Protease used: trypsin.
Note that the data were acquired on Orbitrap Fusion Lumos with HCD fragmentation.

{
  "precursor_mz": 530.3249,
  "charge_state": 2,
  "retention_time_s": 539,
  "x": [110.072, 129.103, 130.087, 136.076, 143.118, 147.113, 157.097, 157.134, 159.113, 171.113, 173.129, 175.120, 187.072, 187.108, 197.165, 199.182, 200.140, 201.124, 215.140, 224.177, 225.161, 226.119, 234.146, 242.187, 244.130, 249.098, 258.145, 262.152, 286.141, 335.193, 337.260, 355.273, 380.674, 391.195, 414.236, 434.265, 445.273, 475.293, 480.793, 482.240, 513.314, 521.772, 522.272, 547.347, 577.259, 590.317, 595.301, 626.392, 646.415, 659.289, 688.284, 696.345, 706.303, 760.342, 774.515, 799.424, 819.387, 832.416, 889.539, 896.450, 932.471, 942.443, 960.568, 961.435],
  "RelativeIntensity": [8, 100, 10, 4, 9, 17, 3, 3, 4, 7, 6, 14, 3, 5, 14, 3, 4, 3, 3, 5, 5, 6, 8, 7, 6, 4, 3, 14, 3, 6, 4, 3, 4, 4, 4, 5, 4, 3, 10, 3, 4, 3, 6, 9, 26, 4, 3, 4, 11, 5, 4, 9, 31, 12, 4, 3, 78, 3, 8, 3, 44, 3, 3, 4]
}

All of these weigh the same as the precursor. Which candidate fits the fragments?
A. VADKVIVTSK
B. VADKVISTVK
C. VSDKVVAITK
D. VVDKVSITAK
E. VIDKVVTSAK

A. Number of matched b and y ions: 15 for A, 13 for B, 4 for C, 3 for D and 3 for E.

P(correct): 99%
Annotation: 147.113 is y1 | 234.146 is y2 | 335.193 is y3 | 434.265 is y4 | 547.347 is y5 | 646.415 is y6 | 774.515 is y7 | 889.539 is y8 | 445.273 is y8++ | 960.568 is y9 | 480.793 is y9++ | 171.113 is b2 | 286.141 is b3 | 414.236 is b4 | 626.392 is b6 | 129.103 is y1-H2O | 130.087 is y1-NH3 | 143.118 is a2 | 258.145 is a3